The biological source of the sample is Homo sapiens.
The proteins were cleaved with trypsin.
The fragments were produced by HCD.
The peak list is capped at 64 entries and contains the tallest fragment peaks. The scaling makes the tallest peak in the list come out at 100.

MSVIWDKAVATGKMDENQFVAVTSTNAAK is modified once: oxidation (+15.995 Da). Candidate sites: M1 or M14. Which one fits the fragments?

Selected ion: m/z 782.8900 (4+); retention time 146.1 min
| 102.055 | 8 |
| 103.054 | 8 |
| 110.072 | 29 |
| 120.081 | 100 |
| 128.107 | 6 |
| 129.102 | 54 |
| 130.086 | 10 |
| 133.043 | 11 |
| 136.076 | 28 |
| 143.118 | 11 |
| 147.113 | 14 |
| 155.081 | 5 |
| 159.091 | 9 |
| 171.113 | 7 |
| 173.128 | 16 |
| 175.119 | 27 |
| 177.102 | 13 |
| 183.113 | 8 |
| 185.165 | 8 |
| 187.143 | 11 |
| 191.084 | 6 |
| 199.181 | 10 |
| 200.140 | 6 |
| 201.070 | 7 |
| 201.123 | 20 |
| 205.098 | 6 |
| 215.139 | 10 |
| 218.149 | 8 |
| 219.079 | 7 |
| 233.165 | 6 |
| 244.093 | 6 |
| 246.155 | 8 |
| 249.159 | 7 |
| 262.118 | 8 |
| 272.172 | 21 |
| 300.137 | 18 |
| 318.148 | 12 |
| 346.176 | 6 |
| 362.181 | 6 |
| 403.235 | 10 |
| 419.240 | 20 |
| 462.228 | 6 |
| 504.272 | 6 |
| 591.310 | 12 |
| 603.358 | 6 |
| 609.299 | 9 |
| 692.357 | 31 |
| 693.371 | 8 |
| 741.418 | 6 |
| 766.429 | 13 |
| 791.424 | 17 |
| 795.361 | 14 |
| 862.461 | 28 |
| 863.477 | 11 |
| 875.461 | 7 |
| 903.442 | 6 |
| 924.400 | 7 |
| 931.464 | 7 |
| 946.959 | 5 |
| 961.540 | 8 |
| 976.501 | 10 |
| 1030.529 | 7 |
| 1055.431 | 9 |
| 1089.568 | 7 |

b2 at 219.079, b3 at 318.148 and b8 at 931.464 can be explained by M14 but not by M1. The modified residue is M14: MSVIWDKAVATGKM[+15.9949]DENQFVAVTSTNAAK.

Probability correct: 0.99
Peak labels:
E immonium 102.055
F immonium 120.081
y1-H2O 129.102
y1-NH3 130.086
internal AV-CO 143.118
y1 147.113
W immonium 159.091
internal AV 171.113
a2 191.084
y2-H2O 200.140
b2-H2O 201.070
y2-NH3 201.123
y2 218.149
b2 219.079
internal EN 244.093
b3-H2O 300.137
b3 318.148
y5 504.272
y6 591.310
y7 692.357
y8 791.424
y9 862.461
b8 931.464
b9 1030.529